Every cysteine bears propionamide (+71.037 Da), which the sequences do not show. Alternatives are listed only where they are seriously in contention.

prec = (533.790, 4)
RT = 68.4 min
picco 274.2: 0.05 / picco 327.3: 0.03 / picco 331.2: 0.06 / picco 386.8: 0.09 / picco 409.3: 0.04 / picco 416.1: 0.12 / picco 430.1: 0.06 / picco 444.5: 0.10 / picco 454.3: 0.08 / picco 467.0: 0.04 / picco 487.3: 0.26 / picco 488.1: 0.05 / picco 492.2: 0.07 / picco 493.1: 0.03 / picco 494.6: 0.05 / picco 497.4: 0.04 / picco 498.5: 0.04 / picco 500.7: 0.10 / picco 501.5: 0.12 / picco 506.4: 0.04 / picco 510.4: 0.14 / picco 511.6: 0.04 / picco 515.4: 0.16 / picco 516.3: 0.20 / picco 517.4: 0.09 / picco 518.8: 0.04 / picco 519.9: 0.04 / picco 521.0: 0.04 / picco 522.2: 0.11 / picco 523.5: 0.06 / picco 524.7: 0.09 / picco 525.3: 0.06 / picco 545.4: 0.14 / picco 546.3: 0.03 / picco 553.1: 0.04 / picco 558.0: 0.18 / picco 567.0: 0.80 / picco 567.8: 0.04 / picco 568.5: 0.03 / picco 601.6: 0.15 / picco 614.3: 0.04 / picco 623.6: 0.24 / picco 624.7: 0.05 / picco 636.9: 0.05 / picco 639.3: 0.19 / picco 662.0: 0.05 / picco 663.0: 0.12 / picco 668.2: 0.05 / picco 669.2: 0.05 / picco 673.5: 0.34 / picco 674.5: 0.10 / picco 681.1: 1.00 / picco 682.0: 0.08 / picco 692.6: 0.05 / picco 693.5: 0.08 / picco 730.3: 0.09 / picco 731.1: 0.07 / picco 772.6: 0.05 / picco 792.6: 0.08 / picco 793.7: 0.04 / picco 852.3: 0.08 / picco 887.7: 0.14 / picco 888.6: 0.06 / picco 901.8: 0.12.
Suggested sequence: HKLEGYGFSILDVQDVLAK
P(correct): 0.99
Modified residues: none
Molecular formula: C98H154N24O29
Bond coverage: 9 of 18
Measured neutral mass: 2131.131 Da
Residues the ladder does not order: H1-S9, D15-V16
Assignments: 331.2 y(3) +LAK | 545.4 y(5) +DV | 673.5 y(6) +Q | 772.6 y(7) +V | 386.8 y(7)++ | 887.7 y(8) +D | 444.5 y(8)++ | 510.4 b(9)++ | 567.0 b(10)++ +I | 623.6 b(11)++ +L | 416.1 b(11)+++ | 681.1 b(12)++ +D | 730.3 b(13)++ +V | 901.8 b(16)++ +QDV | 639.3 b(17)+++ +L | 663.0 b(18)+++ +A | 546.3 y(5) M+1 | 888.6 y(8) M+1

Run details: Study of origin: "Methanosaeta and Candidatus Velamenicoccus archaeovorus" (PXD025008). Sample details: run type: fraction series; organism: Methanosaeta and Candidatus Velamenicoccus archaeovorus (enrichment culture); material: cells; medium: methanogenic medium with limonene as carbon source; extract: 10 000 S pellet (10kS cells); fraction: gel slice 02. The protease used was trypsin. Peptides were fragmented with CID and the spectra were recorded on LTQ Orbitrap Velos. Fragment m/z values are accurate only to about 0.5.